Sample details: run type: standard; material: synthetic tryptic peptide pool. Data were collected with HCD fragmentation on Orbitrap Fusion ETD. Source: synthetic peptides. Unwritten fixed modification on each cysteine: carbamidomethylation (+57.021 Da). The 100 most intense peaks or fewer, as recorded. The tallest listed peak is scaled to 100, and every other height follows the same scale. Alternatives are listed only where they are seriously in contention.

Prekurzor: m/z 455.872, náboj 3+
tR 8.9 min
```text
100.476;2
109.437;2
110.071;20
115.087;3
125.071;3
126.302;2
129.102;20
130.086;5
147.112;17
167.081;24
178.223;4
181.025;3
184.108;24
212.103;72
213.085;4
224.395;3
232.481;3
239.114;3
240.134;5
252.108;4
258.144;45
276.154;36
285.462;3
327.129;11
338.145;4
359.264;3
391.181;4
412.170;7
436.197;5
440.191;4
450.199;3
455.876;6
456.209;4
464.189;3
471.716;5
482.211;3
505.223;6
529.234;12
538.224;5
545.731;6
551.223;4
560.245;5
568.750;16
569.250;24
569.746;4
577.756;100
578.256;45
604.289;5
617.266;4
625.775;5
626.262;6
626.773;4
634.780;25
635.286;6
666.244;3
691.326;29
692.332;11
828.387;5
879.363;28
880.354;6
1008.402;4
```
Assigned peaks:
147.112	y1+
276.154	y2+
391.181	y3+
505.223	y4+
604.289	y5+
691.326	y6+
828.387	y7+
471.716	y8++
529.234	y9++
577.756	y10++
634.780	y11++
212.103	b2+
538.224	b5+
338.145	b6++
545.731	b10++
129.102	y1-H2O+
130.086	y1-NH3+
258.144	y2-H2O+
568.750	y10-H2O++
569.250	y10-NH3++
625.775	y11-H2O++
626.262	y11-NH3++
184.108	a2+
450.199	precursor-NH3+++
455.876	precursor+++
213.085	internal-PD
252.108	internal-NH
327.129	internal-NPD
464.189	internal-PDNH
551.223	internal-PDNHS
110.071	imm H
456.209	precursor+++ iso1
569.746	y10-NH3++ iso1
578.256	y10++ iso1
626.773	y11-NH3++ iso1
635.286	y11++ iso1
692.332	y6+ iso1
Rank 1: PNPDNHSVNDEK, probability 99%
Modified residues: none
Calculated mass: 1364.5957 Da
Cleavages seen: 11 of 11
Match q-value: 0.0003
Measured neutral mass: 1364.594 Da
Residues the ladder does not order: none